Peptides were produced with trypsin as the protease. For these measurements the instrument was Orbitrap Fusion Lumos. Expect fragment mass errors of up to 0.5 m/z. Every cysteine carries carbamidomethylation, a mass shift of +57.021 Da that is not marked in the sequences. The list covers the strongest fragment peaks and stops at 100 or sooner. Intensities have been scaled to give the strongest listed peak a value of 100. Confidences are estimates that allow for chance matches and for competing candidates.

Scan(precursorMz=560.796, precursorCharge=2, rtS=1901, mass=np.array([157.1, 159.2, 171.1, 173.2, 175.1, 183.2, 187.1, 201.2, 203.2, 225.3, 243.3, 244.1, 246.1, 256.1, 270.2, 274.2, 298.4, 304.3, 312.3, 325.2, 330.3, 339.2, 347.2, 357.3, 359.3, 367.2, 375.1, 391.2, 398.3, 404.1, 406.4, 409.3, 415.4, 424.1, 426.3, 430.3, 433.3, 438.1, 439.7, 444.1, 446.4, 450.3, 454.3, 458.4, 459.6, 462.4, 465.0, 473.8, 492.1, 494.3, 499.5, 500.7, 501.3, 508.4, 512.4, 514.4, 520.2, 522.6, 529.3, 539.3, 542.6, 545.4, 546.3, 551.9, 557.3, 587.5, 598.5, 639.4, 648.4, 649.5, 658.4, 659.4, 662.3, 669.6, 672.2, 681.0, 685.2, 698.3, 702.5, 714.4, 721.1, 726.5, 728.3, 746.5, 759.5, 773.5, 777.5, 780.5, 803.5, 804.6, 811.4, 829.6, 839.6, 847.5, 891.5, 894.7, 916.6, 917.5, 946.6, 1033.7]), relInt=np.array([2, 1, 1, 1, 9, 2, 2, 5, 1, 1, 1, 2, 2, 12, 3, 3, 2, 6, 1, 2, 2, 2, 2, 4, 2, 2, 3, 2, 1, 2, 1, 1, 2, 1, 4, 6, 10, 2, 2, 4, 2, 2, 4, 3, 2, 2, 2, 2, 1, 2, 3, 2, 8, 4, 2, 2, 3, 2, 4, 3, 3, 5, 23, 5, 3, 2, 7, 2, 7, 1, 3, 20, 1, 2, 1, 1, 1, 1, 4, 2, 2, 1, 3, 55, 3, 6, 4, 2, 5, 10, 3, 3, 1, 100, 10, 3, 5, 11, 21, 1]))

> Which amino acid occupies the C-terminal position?
That is arginine (R).

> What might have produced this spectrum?
SSVTSLLEER, near certain

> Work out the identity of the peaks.
847.5 y7 | 746.5 y6 | 546.3 y4 | 946.6 y8 or b9 | 659.4 y5 | 256.1 b3-18 | 433.3 y3 | 175.1 y1 or b2 | 304.3 y2 | 551.9 parent-18^2 | 357.3 b4-18 | 529.3 y4-17 | 375.1 b4 | 274.2 b3 | 557.3 b6-18 | 728.3 y6-18